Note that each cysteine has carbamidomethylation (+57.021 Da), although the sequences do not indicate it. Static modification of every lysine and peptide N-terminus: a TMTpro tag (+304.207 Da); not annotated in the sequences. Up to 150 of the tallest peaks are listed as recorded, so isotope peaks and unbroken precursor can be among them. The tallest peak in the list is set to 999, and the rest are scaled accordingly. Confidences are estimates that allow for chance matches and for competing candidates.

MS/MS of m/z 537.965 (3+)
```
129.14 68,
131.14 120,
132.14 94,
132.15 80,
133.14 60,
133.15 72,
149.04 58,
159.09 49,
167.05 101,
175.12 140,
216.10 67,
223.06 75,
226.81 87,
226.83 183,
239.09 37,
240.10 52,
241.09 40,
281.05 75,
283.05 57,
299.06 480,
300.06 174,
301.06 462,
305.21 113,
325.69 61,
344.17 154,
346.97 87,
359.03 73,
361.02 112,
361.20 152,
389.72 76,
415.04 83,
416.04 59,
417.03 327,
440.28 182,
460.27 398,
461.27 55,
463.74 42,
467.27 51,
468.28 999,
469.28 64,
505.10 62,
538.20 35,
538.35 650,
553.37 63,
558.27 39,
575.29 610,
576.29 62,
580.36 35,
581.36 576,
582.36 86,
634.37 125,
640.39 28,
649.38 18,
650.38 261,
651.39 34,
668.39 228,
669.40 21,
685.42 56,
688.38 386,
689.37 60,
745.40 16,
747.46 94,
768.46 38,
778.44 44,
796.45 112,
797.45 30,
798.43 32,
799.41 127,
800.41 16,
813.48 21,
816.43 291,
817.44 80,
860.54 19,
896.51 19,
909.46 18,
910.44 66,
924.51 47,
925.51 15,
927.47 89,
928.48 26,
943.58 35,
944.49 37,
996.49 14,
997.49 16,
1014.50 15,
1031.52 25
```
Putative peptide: YLSQQIDVWR
Confidence: 0.99
Close rivals: n/a
PTMs: only the fixed ones
Theoretical neutral mass: 1610.8741 Da
Intensity explained: 61%
Backbone bonds with an ion: 9 of 9
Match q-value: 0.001
Precursor neutral mass: 1610.873 Da
Residues whose order the peaks leave open: none
Peak identities: 129.14 (reporter), 131.14 (reporter), 132.14 (reporter), 132.15 (reporter), 133.14 (reporter), 133.15 (reporter), 159.09 (Imm-W), 175.12 (y1), 216.10 (int. SQ), 305.21 (tag ion), 344.17 (y2-NH3), 361.20 (y2), 440.28 (a1), 460.27 (y3), 461.27 (y3 isotope), 463.74 (y7-H2O++), 468.28 (b1), 469.28 (b1 isotope), 553.37 (a2), 558.27 (y4-NH3), 575.29 (y4), 576.29 (y4 isotope), 581.36 (b2), 582.36 (b2 isotope), 640.39 (a3), 650.38 (b3-H2O), 651.39 (b3-H2O isotope), 668.39 (b3), 669.40 (b3 isotope), 688.38 (y5), 689.37 (y5 isotope), 768.46 (a4), 778.44 (b4-H2O), 796.45 (b4), 797.45 (b4 isotope), 798.43 (y6-H2O), 799.41 (y6-NH3), 800.41 (y6-NH3 isotope), 816.43 (y6), 817.44 (y6 isotope), 896.51 (a5), 924.51 (b5), 925.51 (b5 isotope), 927.47 (y7-NH3), 928.48 (y7-NH3 isotope), 944.49 (y7), 1014.50 (y8-NH3), 1031.52 (y8)

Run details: Peptides were generated by digestion with trypsin. Acquisition instrument: Orbitrap Fusion Lumos.